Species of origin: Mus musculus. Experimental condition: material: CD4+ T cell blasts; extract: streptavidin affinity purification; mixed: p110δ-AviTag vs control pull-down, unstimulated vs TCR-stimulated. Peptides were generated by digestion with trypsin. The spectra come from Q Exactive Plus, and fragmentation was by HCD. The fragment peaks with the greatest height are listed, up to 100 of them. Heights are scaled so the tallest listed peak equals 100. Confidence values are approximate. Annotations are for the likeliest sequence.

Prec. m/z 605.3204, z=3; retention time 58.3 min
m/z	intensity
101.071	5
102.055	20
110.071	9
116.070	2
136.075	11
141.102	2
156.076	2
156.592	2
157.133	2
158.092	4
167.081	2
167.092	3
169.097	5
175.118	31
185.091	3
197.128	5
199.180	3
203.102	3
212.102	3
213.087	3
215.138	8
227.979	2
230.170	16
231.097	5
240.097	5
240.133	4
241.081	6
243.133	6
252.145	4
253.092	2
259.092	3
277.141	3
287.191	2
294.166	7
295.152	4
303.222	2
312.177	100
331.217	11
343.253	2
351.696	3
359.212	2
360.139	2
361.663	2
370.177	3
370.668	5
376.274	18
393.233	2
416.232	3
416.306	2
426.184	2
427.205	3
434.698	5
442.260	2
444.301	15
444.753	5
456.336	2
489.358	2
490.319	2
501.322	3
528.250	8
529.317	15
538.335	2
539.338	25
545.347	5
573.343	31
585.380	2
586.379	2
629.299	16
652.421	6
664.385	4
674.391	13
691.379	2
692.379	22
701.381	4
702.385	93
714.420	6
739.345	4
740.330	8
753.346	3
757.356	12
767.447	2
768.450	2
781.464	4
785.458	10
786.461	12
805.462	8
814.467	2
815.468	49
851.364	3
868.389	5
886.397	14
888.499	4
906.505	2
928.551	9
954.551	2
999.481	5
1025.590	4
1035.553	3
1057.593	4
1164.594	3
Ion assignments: 175.118 -> y1, 312.177 -> y2, 156.592 -> y2^2, 427.205 -> y3, 528.250 -> y4, 629.299 -> y5, 757.356 -> y6, 886.397 -> y7, 999.481 -> y8, 331.217 -> b1, 444.301 -> b2, 573.343 -> b3, 702.385 -> b4, 815.468 -> b5, 928.551 -> b6, 1057.593 -> b7, 158.092 -> y1-NH3, 294.166 -> y2-H2O, 295.152 -> y2-NH3, 739.345 -> y6-H2O, 740.330 -> y6-NH3, 370.177 -> y6-H2O^2, 370.668 -> y6-NH3^2, 868.389 -> y7-H2O, 434.698 -> y7-H2O^2, 303.222 -> a1, 416.306 -> a2, 545.347 -> a3, 674.391 -> a4, 185.091 -> internal TT-H2O, 203.102 -> internal TT, 215.138 -> internal IE-CO, 231.097 -> internal EE-CO, 241.081 -> internal EE-H2O, 243.133 -> internal IE, 253.092 -> internal DH, 259.092 -> internal EE, 101.071 -> immonium Q, 102.055 -> immonium E, 110.071 -> immonium H, 230.170 -> whole tag
Peptide candidates: {"[TMT6plex]-TIEELLEQTTDHR": 0.99}
PTMs: a TMT 6/10/11-plex tag on the N-terminus | Calculated mass: 1812.9420 Da | Explained intensity: 67% | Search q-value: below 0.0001 | Observed mass: 1812.939 Da